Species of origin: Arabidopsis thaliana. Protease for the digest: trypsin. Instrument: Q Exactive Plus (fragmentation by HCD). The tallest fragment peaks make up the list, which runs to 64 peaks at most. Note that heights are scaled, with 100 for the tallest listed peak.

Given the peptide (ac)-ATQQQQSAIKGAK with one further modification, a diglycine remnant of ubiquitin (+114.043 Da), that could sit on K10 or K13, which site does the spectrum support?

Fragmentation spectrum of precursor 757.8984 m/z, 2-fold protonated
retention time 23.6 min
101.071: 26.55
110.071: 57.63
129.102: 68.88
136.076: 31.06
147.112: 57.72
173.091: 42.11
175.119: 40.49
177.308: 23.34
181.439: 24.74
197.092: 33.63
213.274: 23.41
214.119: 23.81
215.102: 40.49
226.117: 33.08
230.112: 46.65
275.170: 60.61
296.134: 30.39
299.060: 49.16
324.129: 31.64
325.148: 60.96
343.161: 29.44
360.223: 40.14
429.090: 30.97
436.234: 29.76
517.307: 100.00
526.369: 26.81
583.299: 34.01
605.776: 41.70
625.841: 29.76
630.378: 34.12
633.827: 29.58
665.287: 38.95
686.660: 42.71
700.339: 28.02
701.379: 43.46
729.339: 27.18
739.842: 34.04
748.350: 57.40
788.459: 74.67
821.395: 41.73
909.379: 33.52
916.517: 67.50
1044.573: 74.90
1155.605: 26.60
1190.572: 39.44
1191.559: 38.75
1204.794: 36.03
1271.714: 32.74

The position is K10, as in (ac)-ATQQQQSAIK(gg)GAK. On the basis of y1 at 147.112 and y3 at 275.170, the site that fits is K10, not K13.

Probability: 99%
Ions assigned: 101.071 = immonium Q; 129.102 = y1-H2O; 147.112 = y1; 197.092 = b2-H2O; 215.102 = b2; 275.170 = y3; 325.148 = b3-H2O; 343.161 = b3; 517.307 = y4; 701.379 = y12++; 788.459 = y7; 916.517 = y8; 1044.573 = y9; 1155.605 = y10-NH3